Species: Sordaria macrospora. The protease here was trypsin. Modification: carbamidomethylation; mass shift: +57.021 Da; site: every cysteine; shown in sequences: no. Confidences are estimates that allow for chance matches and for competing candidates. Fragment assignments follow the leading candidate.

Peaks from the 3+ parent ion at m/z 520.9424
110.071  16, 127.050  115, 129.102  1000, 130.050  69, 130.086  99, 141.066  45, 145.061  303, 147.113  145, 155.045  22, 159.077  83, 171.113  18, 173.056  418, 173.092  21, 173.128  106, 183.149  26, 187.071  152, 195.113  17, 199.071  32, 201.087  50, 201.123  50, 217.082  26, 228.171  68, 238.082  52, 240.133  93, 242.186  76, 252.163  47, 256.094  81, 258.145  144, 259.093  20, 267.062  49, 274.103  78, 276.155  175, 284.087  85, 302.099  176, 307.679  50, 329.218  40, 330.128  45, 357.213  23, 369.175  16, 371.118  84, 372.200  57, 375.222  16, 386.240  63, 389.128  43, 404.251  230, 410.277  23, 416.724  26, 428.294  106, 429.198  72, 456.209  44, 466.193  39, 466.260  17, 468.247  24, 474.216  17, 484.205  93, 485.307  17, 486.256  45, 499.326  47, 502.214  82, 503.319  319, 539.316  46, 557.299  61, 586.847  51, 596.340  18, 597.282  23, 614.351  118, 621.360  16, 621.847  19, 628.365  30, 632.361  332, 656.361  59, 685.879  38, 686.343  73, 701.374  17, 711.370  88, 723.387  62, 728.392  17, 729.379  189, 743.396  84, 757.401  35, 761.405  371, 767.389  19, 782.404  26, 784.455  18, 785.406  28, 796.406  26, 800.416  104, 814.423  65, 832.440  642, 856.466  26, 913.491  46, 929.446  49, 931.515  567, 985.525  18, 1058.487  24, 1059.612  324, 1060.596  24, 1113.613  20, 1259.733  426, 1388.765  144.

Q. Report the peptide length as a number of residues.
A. A total of 14 residues.

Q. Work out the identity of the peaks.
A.
y1-H2O: 129.102
y1-NH3: 130.086
a2: 145.061
y1: 147.113
b2-H2O: 155.045
internal GE-CO: 159.077
internal VA: 171.113
b2: 173.056
internal AE-CO: 173.092
internal SL-CO: 173.128
internal GE: 187.071
internal ES-H2O: 199.071
internal AE: 201.087
internal SL: 201.123
internal ES: 217.082
internal KV: 228.171
internal LK: 242.186
y4(2+): 252.163
y2-H2O: 258.145
internal EE: 259.093
a3: 274.103
y2: 276.155
b3-H2O: 284.087
b3: 302.099
y5-H2O(2+): 307.679
internal SLK: 329.218
internal AEE: 330.128
internal EVK: 357.213
b4-H2O: 371.118
y6-H2O(2+): 372.200
y3-H2O: 386.240
b4: 389.128
y3: 404.251
y7(2+): 416.724
internal VAEE: 429.198
y8(2+): 466.260
a5: 474.216
b5-H2O: 484.205
y4-H2O: 485.307
internal EEVK: 486.256
b5: 502.214
y4: 503.319
y10(2+): 586.847
y5-H2O: 614.351
y11-H2O(2+): 621.360
y11-NH3(2+): 621.847
y5: 632.361
y12-H2O(2+): 685.879
b7-H2O: 711.370
b7: 729.379
y6-H2O: 743.396
y6: 761.405
b8-H2O: 782.404
b8: 800.416
y7-H2O: 814.423
y7: 832.440
y8-H2O: 913.491
y8: 931.515
y9: 1059.612
y11: 1259.733
y12: 1388.765

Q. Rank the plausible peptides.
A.
1. DGESLKVAEEVKEK, probability 99%

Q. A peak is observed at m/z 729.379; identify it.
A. The peak at m/z 729.379 belongs to b7, i.e. the first 7 residues (DGESLKV), charge 1+.

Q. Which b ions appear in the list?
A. b2, b3, b4, b5, b7 and b8.